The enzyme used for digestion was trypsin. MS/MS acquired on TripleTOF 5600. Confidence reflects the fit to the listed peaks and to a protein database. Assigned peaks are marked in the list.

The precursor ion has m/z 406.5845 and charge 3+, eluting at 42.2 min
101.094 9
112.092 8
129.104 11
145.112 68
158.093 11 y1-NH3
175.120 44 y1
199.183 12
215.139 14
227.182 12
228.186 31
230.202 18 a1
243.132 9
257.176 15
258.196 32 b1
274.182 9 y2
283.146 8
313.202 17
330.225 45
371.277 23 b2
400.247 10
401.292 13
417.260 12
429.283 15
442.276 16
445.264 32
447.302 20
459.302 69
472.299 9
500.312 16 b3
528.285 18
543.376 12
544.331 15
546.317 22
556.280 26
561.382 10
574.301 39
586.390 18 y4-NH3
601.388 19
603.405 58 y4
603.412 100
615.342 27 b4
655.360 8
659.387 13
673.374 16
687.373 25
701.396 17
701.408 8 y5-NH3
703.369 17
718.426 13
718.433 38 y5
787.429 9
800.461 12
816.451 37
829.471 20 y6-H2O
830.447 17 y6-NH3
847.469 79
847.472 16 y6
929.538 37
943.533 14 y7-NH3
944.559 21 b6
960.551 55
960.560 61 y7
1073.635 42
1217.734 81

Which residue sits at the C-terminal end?
Arginine (R)

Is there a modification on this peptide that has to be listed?
Yes, namely an iTRAQ 4-plex tag on the N-terminus and an iTRAQ 4-plex tag on K6.

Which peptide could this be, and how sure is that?
[iTRAQ4plex]-ILEDGK[iTRAQ4plex]VR (99%)

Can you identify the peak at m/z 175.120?
The peak at m/z 175.120 is the ion y1, which here means the last residue (R), charge 1+.

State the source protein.
Co-chaperonin GroES (groES, B5EN20), residues 48 to 55.

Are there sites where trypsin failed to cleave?
The peptide has 1, after K6.

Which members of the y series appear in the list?
y1, y2, y4, y5, y6 and y7.